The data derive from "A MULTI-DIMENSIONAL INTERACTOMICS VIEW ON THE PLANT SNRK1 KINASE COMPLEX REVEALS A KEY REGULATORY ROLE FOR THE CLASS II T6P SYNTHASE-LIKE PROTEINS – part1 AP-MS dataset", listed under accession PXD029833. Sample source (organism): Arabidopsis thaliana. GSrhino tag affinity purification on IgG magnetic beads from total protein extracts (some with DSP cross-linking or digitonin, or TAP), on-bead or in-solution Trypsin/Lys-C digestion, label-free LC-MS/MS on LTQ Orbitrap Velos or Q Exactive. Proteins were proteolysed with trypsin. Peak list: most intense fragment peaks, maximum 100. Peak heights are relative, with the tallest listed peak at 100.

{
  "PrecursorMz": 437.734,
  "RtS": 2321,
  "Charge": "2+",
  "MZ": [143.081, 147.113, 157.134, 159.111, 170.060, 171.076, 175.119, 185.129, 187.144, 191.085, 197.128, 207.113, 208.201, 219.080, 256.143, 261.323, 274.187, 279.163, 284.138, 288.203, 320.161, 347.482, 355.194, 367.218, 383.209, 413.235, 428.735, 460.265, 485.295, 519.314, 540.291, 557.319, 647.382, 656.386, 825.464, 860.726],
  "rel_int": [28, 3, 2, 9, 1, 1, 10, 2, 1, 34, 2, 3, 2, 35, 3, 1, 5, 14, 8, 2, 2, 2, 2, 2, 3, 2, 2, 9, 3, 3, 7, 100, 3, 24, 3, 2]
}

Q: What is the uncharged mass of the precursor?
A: 873.453 Da, where the mass equals 2 times (m/z − 1.00728).

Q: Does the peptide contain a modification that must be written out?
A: Nope.

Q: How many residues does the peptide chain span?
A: 7 residues in total.

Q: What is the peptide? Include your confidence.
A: SMVPWVR
Conf.: very strong, 99%

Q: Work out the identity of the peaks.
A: 175.12 = y_1 | 191.09 = a_2 | 197.13 = internal VP | 219.08 = b_2 | 256.14 = internal PW-28 | 274.19 = y_2 | 279.16 = y_4^2 | 284.14 = internal PW | 383.21 = internal VPW | 460.27 = y_3 | 540.29 = y_4-17 | 557.32 = y_4 | 656.39 = y_5

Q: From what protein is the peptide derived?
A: Ribosome maturation factor (UIEF1, F4JN76), residues 268 to 274 (not unique: other genes encoding it, 6).

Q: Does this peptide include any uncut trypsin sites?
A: There are none.

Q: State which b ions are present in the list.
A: b2.

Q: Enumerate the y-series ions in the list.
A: y1, y2, y3, y4 and y5.